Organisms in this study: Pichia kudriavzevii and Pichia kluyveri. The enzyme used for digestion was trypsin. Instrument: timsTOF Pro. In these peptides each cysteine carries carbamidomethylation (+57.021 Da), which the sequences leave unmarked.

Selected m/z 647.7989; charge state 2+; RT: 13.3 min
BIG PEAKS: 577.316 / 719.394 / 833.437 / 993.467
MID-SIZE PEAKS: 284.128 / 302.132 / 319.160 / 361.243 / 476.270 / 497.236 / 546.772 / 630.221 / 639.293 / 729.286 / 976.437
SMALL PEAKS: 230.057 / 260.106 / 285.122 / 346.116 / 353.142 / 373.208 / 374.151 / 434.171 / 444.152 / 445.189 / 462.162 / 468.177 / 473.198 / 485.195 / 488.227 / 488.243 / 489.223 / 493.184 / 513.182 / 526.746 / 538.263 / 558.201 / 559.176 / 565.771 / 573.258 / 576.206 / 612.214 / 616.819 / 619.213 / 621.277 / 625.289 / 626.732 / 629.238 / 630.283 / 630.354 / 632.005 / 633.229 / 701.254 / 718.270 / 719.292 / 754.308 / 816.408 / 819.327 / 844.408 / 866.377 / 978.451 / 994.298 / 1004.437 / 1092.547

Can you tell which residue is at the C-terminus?
K, lysine.

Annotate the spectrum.
361.243  y(3)
476.270  y(4)
577.316  y(5)
719.394  y(7)
833.437  y(8)
993.467  y(9)
497.236  y(9)^2
1092.547  y(10)
546.772  y(10)^2
302.132  b(3)
462.162  b(4)
576.206  b(5)
718.270  b(7)
819.327  b(8)
630.354  y(6)-H2O
816.408  y(8)-NH3
976.437  y(9)-NH3
488.227  y(9)-H2O^2
538.263  y(10)-NH3^2
284.128  b(3)-H2O
444.152  b(4)-H2O
558.201  b(5)-H2O
559.176  b(5)-NH3
629.238  b(6)-H2O
630.221  b(6)-NH3
701.254  b(7)-NH3
434.171  a(4)
639.293  precursor-NH3^2
260.106  internal-VC
346.116  internal-CNA

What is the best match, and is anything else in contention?
1) DSVCNAATDITK (prob. 0.99)

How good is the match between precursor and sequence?
-3.0 ppm, based on a calculated m/z of 647.8008.

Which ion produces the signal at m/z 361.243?
m/z 361.243 is due to y(3), that is, the last 3 residues (ITK), charge 1+.

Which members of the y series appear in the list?
y3, y4, y5, y7, y8, y9 and y10.

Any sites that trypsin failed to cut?
It has none.